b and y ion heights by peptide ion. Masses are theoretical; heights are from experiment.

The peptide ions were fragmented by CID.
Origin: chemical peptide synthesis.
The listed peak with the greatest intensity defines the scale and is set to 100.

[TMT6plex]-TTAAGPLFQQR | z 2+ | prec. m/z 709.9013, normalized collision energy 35
303.178	19	y2
331.218	34	b1
431.236	16	y3
432.266	35	b2
458.754	1	y8^2
503.303	68	b3
544.796	10	y10^2
574.340	79	b4
578.305	15	y4
631.361	75	b5
691.389	21	y5
728.414	6	b6
788.441	48	y6
841.498	83	b7
845.463	100	y7
916.500	85	y8
987.537	62	y9
988.567	83	b8
1088.585	100	y10
1116.625	32	b9
1244.684	32	b10

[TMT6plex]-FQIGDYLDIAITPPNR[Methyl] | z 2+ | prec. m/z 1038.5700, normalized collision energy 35
377.239	13	b1
497.283	30	y4
505.297	31	b2
505.785	6	y9^2
598.331	18	y5
618.381	19	b3
675.403	7	b4
711.415	8	y6
782.452	20	y7
790.430	100	b5
895.536	87	y8
953.493	18	b6
1010.563	25	y9
1066.577	14	b7
1123.647	12	y10
1181.604	94	b8
1286.710	75	y11
1294.688	24	b9
1365.725	25	b10
1401.737	8	y12
1458.759	37	y13
1478.809	27	b11
1571.843	15	y14
1579.857	26	b12
1699.901	6	y15
1888.005	1	b15

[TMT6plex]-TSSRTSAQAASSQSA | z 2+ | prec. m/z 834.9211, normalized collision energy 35
331.218	2	b1
418.250	1	b2
460.754	2	b7^2
505.282	2	b3
524.783	10	b8^2
550.247	1	y6
560.301	12	b9^2
595.820	4	b10^2
621.284	4	y7
639.336	4	b11^2
661.383	7	b4
682.852	3	b12^2
746.881	29	b13^2
749.342	3	y8
762.431	7	b5
790.397	100	b14^2
820.380	14	y9
849.463	2	b6
920.500	8	b7
1008.459	2	y11
1048.558	13	b8
1119.596	14	b9
1190.633	3	b10
1251.592	3	y13
1277.665	1	b11
1338.624	5	y14
1364.697	1	b12

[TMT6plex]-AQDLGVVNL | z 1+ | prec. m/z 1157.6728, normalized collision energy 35
429.266	7	b2
544.293	62	b3
657.377	27	b4
714.398	51	b5
813.467	100	b6
857.473	1	y8
912.535	91	b7
1026.578	50	b8

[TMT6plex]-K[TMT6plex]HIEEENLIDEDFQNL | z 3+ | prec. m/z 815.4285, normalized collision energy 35
374.203	2	y3
483.810	2	b4^2
521.272	2	y4
548.332	2	b5^2
587.428	5	b1
612.853	5	b6^2
636.299	7	y5
669.875	9	b7^2
724.487	2	b2
726.417	36	b8^2
765.341	2	y6
782.959	98	b9^2
840.472	45	b10^2
880.368	2	y7
904.993	48	b11^2
962.507	89	b12^2
993.452	2	y8
1036.041	75	b13^2
1100.070	100	b14^2
1157.092	14	b15^2

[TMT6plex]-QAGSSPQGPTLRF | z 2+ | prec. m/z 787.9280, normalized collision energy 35
358.229	75	b1
429.266	38	b2
435.271	4	y3
458.256	4	y8^2
486.287	21	b3
536.319	4	y4
545.288	12	y10^2
573.319	38	b4
609.317	8	y12^2
633.372	33	y5
660.351	67	b5
690.393	54	y6
757.404	100	b6
885.463	46	b7
915.505	42	y8
942.484	25	b8
1002.537	12	y9
1089.569	8	y10
1140.585	4	b10
1146.590	25	y11
1217.627	25	y12
1253.669	4	b11

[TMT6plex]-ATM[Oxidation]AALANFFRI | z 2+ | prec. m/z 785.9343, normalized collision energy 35
301.207	78	b1
402.255	78	b2
435.271	22	y3
549.290	33	b3
582.340	33	y4
620.328	44	b4
691.365	78	b5
696.383	22	y5
720.387	89	b11^2
767.420	78	y6
804.449	67	b6
875.486	67	b7
880.504	78	y7
951.541	89	y8
989.529	44	b8
1022.578	100	y9
1136.597	33	b9
1169.614	22	y10
1270.661	56	y11
1283.666	11	b10

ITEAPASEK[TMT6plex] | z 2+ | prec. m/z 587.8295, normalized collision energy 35
215.139	6	b2
344.182	6	b3
376.276	14	y1
380.724	36	y5^2
415.219	40	b4
416.242	23	y6^2
480.764	8	y7^2
505.318	10	y2
512.271	2	b5
531.287	7	y8^2
592.350	1	y3
663.387	4	y4
670.341	4	b7
760.440	100	y5
799.383	5	b8
831.477	8	y6
960.520	4	y7

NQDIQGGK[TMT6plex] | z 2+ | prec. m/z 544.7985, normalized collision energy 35
243.109	15	b2
358.136	28	b3
366.234	4	y5^2
376.276	18	y1
423.748	5	y6^2
433.297	24	y2
471.220	51	b4
487.777	34	y7^2
490.319	79	y3
599.278	29	b5
618.377	100	y4
656.300	6	b6
713.321	2	b7
731.461	25	y5
846.488	26	y6

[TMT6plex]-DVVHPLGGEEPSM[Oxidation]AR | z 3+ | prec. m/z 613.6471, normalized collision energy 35
340.700	33	b4^2
345.197	3	b1
389.226	13	b5^2
444.266	6	b2
445.768	27	b6^2
446.695	2	y8^2
474.279	19	b7^2
502.790	7	b8^2
531.748	2	y10^2
543.334	34	b3
567.311	13	b9^2
577.276	28	y5
580.274	100	y11^2
631.833	30	b10^2
648.804	2	y12^2
680.393	95	b4
706.319	12	y6
747.872	3	y14^2
797.393	2	b13^2
832.911	1	b14^2
835.361	4	y7
892.383	10	y8
949.404	45	y9
1062.488	4	y10
1159.541	4	y11

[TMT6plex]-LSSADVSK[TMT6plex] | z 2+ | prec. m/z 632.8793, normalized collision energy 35
343.254	27	b1
374.724	6	y5^2
376.276	63	y1
418.240	4	y6^2
430.286	14	b2
463.308	24	y2
517.318	27	b3
562.376	98	y3
588.355	22	b4
677.403	16	y4
703.382	100	b5
748.440	13	y5
802.451	11	b6
835.472	22	y6
889.483	20	b7
922.504	51	y7